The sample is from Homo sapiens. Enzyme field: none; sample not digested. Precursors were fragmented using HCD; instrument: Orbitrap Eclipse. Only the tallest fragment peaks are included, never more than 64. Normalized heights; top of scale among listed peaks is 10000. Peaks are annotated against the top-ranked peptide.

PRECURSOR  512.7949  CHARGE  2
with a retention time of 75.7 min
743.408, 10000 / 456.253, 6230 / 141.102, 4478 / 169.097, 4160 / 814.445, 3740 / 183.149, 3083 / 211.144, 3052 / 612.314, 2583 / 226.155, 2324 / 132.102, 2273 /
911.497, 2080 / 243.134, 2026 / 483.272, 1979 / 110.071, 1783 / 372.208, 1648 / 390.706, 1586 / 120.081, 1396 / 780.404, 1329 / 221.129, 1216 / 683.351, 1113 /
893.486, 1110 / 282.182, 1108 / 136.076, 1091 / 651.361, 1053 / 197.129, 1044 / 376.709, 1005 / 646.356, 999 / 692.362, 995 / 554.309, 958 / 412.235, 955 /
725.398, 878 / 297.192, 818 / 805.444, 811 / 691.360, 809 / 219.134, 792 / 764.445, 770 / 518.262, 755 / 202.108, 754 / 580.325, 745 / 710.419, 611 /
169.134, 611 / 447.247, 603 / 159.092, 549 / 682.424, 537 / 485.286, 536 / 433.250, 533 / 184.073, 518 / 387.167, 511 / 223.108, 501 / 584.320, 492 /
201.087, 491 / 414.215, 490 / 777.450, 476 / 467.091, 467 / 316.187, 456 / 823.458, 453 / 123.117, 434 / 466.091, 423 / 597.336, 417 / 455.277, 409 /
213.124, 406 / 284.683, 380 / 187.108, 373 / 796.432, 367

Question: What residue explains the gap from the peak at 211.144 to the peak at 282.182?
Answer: The spacing comes out at 71.038. That corresponds to alanine (A), residue mass 71.037.

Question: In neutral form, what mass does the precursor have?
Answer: Computed: 1023.575 Da. Method: (m/z − 1.00728) × 2.

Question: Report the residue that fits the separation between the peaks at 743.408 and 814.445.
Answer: With a residue mass of 71.037, alanine (A) matches the gap of 71.037.

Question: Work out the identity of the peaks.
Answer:
m/z 132.102: y1 +L
m/z 518.262: y4 +WAE
m/z 646.356: y5 +K
m/z 743.408: y6 +P
m/z 372.208: y6²⁺
m/z 814.445: y7 +A
m/z 911.497: y8 +P
m/z 456.253: y8²⁺
m/z 211.144: b2 +LP
m/z 282.182: b3 +A
m/z 764.445: b7
m/z 893.486: b8 +E
m/z 447.247: b8²⁺
m/z 243.134: y2-H2O
m/z 725.398: y6-H2O
m/z 796.432: y7-H2O
m/z 183.149: a2
m/z 141.102: int(PA-CO)
m/z 169.097: int(PA)
m/z 201.087: int(AE)
m/z 226.155: int(PK)
m/z 297.192: int(APK)
m/z 387.167: int(WAE)
m/z 412.235: int(PKW)
m/z 483.272: int(APKW)
m/z 580.325: int(PAPKW)
m/z 612.314: int(PKWAE)
m/z 651.361: int(PAPKWA)
m/z 159.092: imm W

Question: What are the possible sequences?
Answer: LPAPKWAEL (99%)

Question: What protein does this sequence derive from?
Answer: Tyrosine-protein kinase JAK2 (JAK2, O60674), residues 772 to 780.

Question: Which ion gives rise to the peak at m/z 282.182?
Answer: At m/z 282.182 the ion is b3, which denotes the first 3 residues (LPA), charge 1+.